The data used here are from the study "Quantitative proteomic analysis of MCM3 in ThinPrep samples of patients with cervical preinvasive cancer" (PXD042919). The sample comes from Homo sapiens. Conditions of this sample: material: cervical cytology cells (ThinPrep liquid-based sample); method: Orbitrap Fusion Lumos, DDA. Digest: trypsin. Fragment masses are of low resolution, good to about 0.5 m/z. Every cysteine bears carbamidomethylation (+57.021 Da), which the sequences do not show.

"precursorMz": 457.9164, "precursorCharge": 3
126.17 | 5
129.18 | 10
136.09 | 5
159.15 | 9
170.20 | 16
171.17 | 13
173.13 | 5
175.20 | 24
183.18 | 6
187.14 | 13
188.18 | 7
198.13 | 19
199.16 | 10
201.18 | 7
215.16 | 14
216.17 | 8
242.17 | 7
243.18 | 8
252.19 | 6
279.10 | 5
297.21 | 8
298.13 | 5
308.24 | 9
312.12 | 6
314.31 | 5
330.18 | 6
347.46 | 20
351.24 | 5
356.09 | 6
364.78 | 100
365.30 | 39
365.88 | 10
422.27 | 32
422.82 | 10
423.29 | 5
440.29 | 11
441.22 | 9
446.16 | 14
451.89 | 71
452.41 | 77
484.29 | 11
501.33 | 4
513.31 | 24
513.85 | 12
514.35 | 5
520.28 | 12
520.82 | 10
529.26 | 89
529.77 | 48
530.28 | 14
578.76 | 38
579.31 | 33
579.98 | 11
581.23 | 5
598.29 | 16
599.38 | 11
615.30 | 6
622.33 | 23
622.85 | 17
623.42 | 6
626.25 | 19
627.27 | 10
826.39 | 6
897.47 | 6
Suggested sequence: QSVE(me)ADINGLRR
Est. probability: 85%
Could also be: none found
Error: +0.5 ppm
Matched intensity: 42%
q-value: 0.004
Interpreted peaks: 364.78 is y_6^2, 451.89 is precursor-H2O^3, 529.77 is y_9^2, 578.76 is y_10^2, 422.27 is y_7^2, 175.20 is y_1, 622.33 is y_11^2, 626.25 is b_6-H2O, 198.13 is b_2-H2O, 598.29 is y_5-NH3, 484.29 is y_4-NH3, 440.29 is b_4-H2O, 627.27 is b_6-H2O M+1, 308.24 is y_5^2, 297.21 is b_3-H2O, 615.30 is y_5, 897.47 is y_8-NH3, 501.33 is y_4